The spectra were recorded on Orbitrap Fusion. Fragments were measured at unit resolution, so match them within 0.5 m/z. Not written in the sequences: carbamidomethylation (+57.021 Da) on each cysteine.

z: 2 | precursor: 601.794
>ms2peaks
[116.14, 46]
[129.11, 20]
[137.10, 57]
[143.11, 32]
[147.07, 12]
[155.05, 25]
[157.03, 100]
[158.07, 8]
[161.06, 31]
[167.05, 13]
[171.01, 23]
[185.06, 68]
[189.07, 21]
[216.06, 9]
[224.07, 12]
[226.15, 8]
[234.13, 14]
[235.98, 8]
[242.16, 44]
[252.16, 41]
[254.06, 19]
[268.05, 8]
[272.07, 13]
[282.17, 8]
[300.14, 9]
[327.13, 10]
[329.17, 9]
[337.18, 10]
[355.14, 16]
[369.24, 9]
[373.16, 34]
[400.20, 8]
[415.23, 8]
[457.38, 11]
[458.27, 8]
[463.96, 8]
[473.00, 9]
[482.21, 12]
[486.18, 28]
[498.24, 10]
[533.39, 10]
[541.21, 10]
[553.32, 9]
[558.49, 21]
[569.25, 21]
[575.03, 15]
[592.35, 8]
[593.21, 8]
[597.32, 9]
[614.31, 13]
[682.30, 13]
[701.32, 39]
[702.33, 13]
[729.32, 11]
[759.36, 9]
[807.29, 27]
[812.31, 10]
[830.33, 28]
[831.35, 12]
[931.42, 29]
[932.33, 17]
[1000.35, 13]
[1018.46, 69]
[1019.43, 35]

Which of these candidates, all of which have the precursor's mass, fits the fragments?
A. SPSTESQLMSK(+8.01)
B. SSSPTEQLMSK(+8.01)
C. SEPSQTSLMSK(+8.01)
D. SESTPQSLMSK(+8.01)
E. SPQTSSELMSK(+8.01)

Answer: A

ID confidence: 99%
Labelled peaks: {"y1": 155.05, "y2": 242.16, "y4": 486.18, "y5": 614.31, "y6": 701.32, "y8": 931.42, "y9": 1018.46, "y10(2+)": 558.49, "b2": 185.06, "b3": 272.07, "y1-H2O": 137.10, "y2-H2O": 224.07, "y5-NH3": 597.32, "b2-H2O": 167.05, "b3-H2O": 254.06, "b8-H2O": 812.31, "a2": 157.03, "b4-H2O or y3-H2O": 355.14, "y3 or b4": 373.16, "y7 or b8": 830.33, "y6 isotope": 702.33, "y8 isotope": 932.33, "y9 isotope": 1019.43}